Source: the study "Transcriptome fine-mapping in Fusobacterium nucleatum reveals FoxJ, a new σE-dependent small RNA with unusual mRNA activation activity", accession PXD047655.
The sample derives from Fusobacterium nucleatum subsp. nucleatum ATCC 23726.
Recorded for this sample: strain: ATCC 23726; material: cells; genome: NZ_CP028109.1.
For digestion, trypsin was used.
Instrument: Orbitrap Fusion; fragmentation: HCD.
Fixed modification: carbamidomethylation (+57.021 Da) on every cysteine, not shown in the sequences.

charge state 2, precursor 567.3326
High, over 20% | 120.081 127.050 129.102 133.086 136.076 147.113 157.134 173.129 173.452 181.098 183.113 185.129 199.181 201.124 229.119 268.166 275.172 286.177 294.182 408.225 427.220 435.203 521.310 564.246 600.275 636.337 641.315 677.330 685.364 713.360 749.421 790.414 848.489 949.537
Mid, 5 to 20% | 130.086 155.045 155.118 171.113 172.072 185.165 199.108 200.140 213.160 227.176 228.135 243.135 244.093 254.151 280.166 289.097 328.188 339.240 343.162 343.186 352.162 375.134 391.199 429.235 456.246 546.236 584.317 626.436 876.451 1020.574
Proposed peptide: LATVLDLNFK - secure
Formula: C53H88N12O15
Theoretical neutral mass: 1132.6492 Da
Intensity explained: 41%
Bonds covered: 9 of 9
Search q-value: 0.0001
Neutral mass: 1132.651 Da
Order not fixed by the main ion series: none
Peaks accounted for:
749.421: y(6)
157.134: a(2)
185.129: b(2)
636.337: y(5)
521.310: y(4)
408.225: y(3)
268.166: b(3)-H2O
294.182: y(2)
129.102: y(1)-H2O
147.113: y(1)
949.537: y(8)
286.177: b(3)
848.489: y(7)
120.081: imm. F
343.162: internal-DLN
391.199: y(3)-NH3
130.086: y(1)-NH3
429.235: internal-TVLD
328.188: internal-VLD
456.246: internal-LDLN
1020.574: y(9)
Probably co-isolated: GNPTVEVDVILECGAK [z=3] - b(2) 172.072, y(3) 275.172, y(4) 435.203, y(5) 564.246, y(6) 677.330, y(7) 790.414